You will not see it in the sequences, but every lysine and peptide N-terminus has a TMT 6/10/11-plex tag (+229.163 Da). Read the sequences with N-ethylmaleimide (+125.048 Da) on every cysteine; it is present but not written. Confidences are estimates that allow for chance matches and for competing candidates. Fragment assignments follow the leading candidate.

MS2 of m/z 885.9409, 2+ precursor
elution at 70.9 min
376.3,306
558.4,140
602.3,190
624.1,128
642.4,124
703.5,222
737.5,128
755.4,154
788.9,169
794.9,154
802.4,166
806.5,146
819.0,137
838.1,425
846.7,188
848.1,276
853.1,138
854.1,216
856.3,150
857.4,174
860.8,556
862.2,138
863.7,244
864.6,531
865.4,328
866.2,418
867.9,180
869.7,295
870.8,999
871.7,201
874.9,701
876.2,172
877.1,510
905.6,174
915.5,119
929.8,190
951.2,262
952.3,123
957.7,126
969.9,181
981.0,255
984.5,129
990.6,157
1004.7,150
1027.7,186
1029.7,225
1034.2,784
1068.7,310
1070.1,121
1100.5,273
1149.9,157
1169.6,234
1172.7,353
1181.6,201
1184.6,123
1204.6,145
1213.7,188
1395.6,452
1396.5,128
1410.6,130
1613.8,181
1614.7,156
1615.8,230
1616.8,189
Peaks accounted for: 376.3 is y1 +K, 737.5 is y4 +FVD, 866.2 is y5 +E, 1068.7 is y7 +MA, 1410.6 is y10 +GCG, 703.5 is b4, 905.6 is b6 +MA, 1034.2 is b7 +E, 1181.6 is b8 +F, 1395.6 is b10 +VD, 877.1 is precursor-H2O^2+, 1396.5 is b10 M+1
Call: MGCGMAEFVDK
Est. probability: 98%
Also possible: none
PTMs: only the fixed ones; Formula: C71[13C]8H125N15[15N]2O22S3; Monoisotopic mass: 1769.8556 Da; Explained intensity: 24%; Bond coverage: 6 of 10; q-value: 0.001; Residues the ladder does not order: G2-G4, M5-A6, V9-D10

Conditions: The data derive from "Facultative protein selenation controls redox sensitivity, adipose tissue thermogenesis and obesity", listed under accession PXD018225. Derived from Mus musculus. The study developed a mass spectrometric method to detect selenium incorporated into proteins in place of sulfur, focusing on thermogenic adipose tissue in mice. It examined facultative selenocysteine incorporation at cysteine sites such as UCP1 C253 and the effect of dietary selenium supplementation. enzyme=trypsin. Mass spectrometer: LTQ Orbitrap Velos. Fragmentation method: CID. Fragment tolerance: 0.5 m/z.